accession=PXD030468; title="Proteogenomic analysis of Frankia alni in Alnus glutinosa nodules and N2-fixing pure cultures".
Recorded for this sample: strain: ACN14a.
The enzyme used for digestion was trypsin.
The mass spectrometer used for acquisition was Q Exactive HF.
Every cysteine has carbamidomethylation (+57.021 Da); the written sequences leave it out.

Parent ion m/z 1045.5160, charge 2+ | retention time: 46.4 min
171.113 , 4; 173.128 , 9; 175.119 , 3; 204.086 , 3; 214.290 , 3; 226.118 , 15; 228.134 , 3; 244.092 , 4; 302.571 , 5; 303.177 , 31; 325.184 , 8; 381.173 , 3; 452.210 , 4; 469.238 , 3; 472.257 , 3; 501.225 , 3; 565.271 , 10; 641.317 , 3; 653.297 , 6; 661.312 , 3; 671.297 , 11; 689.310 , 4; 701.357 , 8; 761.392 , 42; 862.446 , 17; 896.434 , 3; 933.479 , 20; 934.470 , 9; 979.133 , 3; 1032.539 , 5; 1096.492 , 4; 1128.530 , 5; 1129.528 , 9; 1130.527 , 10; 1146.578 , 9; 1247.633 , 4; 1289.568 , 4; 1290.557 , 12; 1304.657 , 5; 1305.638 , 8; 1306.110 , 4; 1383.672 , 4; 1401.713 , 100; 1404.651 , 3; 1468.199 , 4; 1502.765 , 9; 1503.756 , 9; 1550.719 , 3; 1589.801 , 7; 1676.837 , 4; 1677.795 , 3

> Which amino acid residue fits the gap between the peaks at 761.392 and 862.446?
A difference of 101.054 is observed; it matches threonine (T), residue mass 101.048.

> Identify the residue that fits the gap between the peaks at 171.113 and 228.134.
The observed gap, 57.021, agrees with the residue mass of glycine (G), 57.021.

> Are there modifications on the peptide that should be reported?
No, there is none to report.

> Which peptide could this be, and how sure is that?
GIGADSSTPGTNVATPVFDGAR (prob. 0.99)

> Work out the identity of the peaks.
y1: 175.119
y3: 303.177
y5: 565.271
y7: 761.392
y8: 862.446
y9: 933.479
y10: 1032.539
y11: 1146.578
y12: 1247.633
y13: 1304.657
y14: 1401.713
y14 2+: 701.357
y15: 1502.765
y16: 1589.801
y17: 1676.837
y18 2+: 896.434
b2: 171.113
b3: 228.134
b6: 501.225
b8: 689.310
b8-H2O: 671.297
a8: 661.312
int. GAD: 244.092
int. PGTNV: 469.238
y15 13C: 1503.756

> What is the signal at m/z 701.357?
m/z 701.357 is labelled y14 2+, which refers to the last 14 residues (PGTNVATPVFDGAR), charge 2+.

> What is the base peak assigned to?
Peak at m/z 1401.713, assigned y14: the last 14 residues (PGTNVATPVFDGAR), charge 1+.